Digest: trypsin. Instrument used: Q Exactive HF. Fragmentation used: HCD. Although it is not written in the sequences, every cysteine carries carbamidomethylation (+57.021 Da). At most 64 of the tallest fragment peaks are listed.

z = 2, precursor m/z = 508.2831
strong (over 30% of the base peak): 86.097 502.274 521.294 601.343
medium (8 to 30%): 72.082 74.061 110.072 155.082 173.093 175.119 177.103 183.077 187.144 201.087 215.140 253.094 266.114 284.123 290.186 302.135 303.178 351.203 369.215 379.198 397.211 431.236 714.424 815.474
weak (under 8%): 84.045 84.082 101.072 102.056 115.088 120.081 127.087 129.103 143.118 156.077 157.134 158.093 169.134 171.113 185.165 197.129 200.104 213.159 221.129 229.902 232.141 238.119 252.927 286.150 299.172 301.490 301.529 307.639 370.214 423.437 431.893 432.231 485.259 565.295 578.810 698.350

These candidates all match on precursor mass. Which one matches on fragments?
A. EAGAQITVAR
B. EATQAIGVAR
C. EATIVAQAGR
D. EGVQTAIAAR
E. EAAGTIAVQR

C - EATIVAQAGR.

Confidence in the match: secure
Matched peaks:
imm(V)	72.08
imm(T)	74.06
imm(E-H2O)	84.05
imm(L/I)	86.10
imm(Q)	101.07
a(1)	102.06
int. VA-CO	143.12
y(1)-NH3	158.09
int. VA	171.11
a(2)	173.09
y(1)	175.12
b(2)-H2O	183.08
int. IV-CO	185.17
int. TI-CO	187.14
int. TI-H2O	197.13
int. AQ	200.10
b(2)	201.09
int. IV	213.16
int. TI	215.14
y(2)	232.14
b(3)-H2O	284.12
y(3)-NH3	286.15
int. VAQ	299.17
b(3)	302.14
y(3)	303.18
b(4)-H2O	397.21
y(4)	431.24
y(5)	502.27
y(6)	601.34
y(7)	714.42
y(8)	815.47